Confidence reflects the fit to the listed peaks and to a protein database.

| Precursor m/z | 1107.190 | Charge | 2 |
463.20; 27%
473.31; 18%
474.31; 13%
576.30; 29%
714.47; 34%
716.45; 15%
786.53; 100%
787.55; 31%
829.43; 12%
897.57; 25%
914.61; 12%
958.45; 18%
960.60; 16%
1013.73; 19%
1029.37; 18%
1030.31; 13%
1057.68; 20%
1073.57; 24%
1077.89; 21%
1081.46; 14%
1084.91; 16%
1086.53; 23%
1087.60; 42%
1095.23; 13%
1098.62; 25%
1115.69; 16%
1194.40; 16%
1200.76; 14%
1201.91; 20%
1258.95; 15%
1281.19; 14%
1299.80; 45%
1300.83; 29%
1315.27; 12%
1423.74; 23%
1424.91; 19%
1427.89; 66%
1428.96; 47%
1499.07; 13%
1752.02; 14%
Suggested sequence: [TMT6plex]-K[TMT6plex]ELEEIVQPIISK[TMT6plex]
Assignment confidence: high
Could also be: nothing close
Mods: a TMT 6/10/11-plex tag on the N-terminus, a TMT 6/10/11-plex tag on K1 and a TMT 6/10/11-plex tag on K13
Cleavages seen: 9 of 12
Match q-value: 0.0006
Organism: Homo sapiens
Neutral mass: 2212.365 Da
Ions assigned: 463.20 -> y2+; 576.30 -> y3+; 786.53 -> y5+; 914.61 -> y6+; 1013.73 -> y7+; 716.45 -> b2+; 829.43 -> b3+; 958.45 -> b4+; 1087.60 -> b5+; 1200.76 -> b6+; 1299.80 -> b7+; 1427.89 -> b8+; 714.47 -> b8++; 897.57 -> y6-NH3+; 787.55 -> y5+ isotope; 1300.83 -> b7+ isotope; 1428.96 -> b8+ isotope

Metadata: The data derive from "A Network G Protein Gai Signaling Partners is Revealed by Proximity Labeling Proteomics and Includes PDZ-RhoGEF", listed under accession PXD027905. Sample: Homo sapiens. The protease here was trypsin. Recorded with CID fragmentation (instrument: Orbitrap Fusion). Fragment m/z values are accurate only to about 0.5.